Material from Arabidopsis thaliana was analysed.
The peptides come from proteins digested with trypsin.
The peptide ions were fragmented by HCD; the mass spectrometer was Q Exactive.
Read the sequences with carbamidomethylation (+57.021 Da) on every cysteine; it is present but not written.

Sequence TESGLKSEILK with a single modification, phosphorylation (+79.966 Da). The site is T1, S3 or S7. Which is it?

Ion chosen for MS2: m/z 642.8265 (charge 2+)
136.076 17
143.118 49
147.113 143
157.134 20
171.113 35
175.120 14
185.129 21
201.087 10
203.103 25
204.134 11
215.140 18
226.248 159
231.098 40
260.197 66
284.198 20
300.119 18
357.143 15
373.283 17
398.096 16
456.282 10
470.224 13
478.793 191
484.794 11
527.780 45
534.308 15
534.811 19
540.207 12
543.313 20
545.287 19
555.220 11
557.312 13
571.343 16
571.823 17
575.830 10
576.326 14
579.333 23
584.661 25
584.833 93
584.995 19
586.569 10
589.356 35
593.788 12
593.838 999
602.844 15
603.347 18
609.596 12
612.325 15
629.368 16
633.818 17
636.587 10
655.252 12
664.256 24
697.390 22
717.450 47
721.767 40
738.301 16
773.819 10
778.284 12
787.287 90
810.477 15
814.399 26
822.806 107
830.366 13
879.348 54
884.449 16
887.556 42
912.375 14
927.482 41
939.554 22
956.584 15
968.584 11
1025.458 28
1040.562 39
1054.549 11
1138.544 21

The modification sits at S3, so the peptide is TES(ph)GLKSEILK. The assignment to S3 agrees with b2+ at 231.098, y9++ at 527.780 and y9+ at 1054.549, while the assignment to T1 does not. Checked against y5+ at 589.356, y6+ at 717.450 and y8+ at 887.556: S3 fits, no fit for S7.

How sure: 99%
Fragment ions:
- y1+, 147.113
- y2+, 260.197
- y3+, 373.283
- y5+, 589.356
- y6+, 717.450
- y8+, 887.556
- y9+, 1054.549
- y9++, 527.780
- b2+, 231.098
- b3+, 398.096
- b8+, 912.375
- b9+, 1025.458
- b10+, 1138.544
- y5-H2O+, 571.343
- y9-H3PO4+, 956.584
- y9-H3PO4++, 478.793
- y10-H3PO4++, 543.313
- b3-H3PO4+, 300.119
- b4-H3PO4+, 357.143
- b5-H3PO4+, 470.224
- b8-H3PO4+, 814.399
- b9-H3PO4+, 927.482
- b10-H3PO4+, 1040.562
- a2+, 203.103
- prec-H3PO4++, 593.838
- prec-H2O++, 633.818
- int(GL-CO), 143.118
- int(GL), 171.113